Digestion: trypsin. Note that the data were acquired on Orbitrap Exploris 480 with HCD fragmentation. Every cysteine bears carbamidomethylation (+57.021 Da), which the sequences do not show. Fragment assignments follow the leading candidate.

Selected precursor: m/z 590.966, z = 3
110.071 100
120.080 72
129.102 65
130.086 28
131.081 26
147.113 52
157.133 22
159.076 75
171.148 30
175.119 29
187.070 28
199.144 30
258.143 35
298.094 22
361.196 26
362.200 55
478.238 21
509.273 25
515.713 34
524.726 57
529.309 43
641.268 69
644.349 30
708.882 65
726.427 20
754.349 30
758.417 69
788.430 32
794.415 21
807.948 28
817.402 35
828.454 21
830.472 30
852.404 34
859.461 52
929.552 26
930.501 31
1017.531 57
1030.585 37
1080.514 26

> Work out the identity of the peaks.
| m/z | ion |
|---|---|
| 147.113 | y1 +K |
| 788.430 | y6 |
| 859.461 | y7 +A |
| 930.501 | y8 +A |
| 1017.531 | y9 +S |
| 509.273 | y9(2+) |
| 817.402 | y14(2+) |
| 298.094 | b2 +HC |
| 641.268 | b5 +ETL |
| 754.349 | b6 +L |
| 129.102 | y1-18 |
| 130.086 | y1-17 |
| 258.143 | y2-18 |
| 110.071 | imm(H) |

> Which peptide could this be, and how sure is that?
HCETLLSAAENRIEK
Estimated probability: 0.99

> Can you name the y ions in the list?
y1, y6, y7, y8, y9 and y14.

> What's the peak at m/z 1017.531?
m/z 1017.531: y9, the last 9 residues (SAAENRIEK), charge 1+.